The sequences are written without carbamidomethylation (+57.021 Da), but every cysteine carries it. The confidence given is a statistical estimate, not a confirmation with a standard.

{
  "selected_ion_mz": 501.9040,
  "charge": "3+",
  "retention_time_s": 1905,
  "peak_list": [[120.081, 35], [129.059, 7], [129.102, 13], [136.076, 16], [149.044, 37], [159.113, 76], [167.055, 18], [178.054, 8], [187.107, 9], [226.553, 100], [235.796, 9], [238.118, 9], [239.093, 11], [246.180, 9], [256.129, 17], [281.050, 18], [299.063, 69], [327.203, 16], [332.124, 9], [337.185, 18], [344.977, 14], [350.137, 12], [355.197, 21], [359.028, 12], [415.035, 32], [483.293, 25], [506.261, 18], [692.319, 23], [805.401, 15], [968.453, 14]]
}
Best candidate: SVDSFYIADGHHR (prob. 90%)
Modified residues: none; Matched intensity: 30%; Backbone bonds with an ion: 5 of 12; Organism: Fervidobacterium changbaicum; Neutral mass: 1502.690 Da; Order not fixed by the main ion series: S1-V2, D3-F5, A8-D9, G10-R13
Matched peaks:
| m/z | ion |
|---|---|
| 120.08 | F immonium |
| 136.08 | Y immonium |
| 159.11 | a2 |
| 187.11 | b2 |
| 506.26 | y4 |
| 692.32 | y6 |
| 805.40 | y7 |
| 968.45 | y8 |

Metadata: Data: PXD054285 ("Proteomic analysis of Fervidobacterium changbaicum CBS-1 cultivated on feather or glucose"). Source species: Fervidobacterium changbaicum. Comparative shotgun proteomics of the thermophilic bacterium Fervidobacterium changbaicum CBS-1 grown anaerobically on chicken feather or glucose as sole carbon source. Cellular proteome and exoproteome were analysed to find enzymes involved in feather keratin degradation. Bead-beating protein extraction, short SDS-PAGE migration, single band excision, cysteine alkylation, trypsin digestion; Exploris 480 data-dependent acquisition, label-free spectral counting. Sample conditions: strain: CBS-1; genome: CP026721. Protease: trypsin. Measured on Orbitrap Exploris 480.